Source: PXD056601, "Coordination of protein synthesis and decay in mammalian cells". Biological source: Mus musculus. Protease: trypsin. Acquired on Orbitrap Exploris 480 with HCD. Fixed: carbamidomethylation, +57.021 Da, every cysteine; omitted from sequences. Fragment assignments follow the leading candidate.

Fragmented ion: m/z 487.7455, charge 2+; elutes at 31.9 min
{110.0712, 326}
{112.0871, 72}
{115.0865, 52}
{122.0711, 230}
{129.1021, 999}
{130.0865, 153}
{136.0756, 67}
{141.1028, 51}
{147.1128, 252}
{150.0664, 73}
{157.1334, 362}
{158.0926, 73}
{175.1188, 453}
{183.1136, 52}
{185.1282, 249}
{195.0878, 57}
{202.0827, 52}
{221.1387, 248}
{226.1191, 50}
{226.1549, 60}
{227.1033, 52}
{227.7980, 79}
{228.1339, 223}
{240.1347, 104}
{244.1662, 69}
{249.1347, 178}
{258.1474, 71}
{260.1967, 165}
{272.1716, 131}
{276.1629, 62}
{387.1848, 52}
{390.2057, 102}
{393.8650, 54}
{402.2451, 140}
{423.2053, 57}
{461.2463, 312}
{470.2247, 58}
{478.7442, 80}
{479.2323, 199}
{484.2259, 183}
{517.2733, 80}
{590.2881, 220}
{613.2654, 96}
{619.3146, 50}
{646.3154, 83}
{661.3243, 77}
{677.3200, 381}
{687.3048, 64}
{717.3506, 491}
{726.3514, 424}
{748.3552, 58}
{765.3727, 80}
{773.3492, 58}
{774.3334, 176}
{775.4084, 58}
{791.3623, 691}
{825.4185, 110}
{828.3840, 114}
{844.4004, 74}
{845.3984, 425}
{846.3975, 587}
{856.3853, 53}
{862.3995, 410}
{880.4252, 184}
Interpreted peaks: 175.12 -> y1 +R | 402.25 -> y3 +NL | 517.27 -> y4 +D | 646.32 -> y5 +E | 717.35 -> y6 +A | 846.40 -> y7 +E | 258.15 -> b2 +KE | 687.30 -> b6 | 158.09 -> y1-NH3 | 828.38 -> y7-H2O | 240.13 -> b2-H2O | 478.74 -> precursor-H2O^2 | 479.23 -> precursor-NH3^2 | 112.09 -> R-NH3 immonium
Rank 1: KEAEDNLR
Posterior probability: 0.65
Not ruled out: KEAEDNIR 0.25
The sequence fits with Ile and with Leu.
Neutral mass: 973.476 Da